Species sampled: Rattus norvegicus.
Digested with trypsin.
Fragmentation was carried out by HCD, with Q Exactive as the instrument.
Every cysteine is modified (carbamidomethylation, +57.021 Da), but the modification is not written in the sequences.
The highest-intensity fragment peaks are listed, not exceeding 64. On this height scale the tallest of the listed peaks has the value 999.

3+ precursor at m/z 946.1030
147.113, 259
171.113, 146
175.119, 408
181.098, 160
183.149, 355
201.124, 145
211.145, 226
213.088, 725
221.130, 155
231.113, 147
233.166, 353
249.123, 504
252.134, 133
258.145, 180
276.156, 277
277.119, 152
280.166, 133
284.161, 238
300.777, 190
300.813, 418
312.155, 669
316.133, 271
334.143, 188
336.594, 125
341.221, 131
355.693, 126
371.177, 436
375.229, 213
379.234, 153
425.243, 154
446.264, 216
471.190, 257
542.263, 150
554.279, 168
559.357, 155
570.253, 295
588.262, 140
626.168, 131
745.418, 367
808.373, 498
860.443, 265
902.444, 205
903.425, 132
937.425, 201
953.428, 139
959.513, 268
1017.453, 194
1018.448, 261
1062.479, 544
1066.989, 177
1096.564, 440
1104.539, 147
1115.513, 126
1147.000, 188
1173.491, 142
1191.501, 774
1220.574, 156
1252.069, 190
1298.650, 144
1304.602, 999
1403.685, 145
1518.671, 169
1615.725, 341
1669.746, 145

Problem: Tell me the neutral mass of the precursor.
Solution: 2835.287 Da, calculated as (m/z − 1.00728) × 3.

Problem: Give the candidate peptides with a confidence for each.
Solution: VSM[Oxidation]PICVGATAM[Oxidation]QCMAHVDGELATVR
Confidence in the match: 0.90
Close rivals: VSM[Oxidation]PICVGATAMQCM[Oxidation]AHVDGELATVR (0.10)

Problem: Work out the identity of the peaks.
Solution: 175.12 (y1), 375.23 (y3), 446.26 (y4), 559.36 (y5), 745.42 (y7), 860.44 (y8), 959.51 (y9), 1096.56 (y10), 1298.65 (y12), 953.43 (y17++), 1017.45 (y19++), 1066.99 (y20++), 1147.00 (y21++), 1252.07 (y23++), 334.14 (b3), 316.13 (b3-H2O)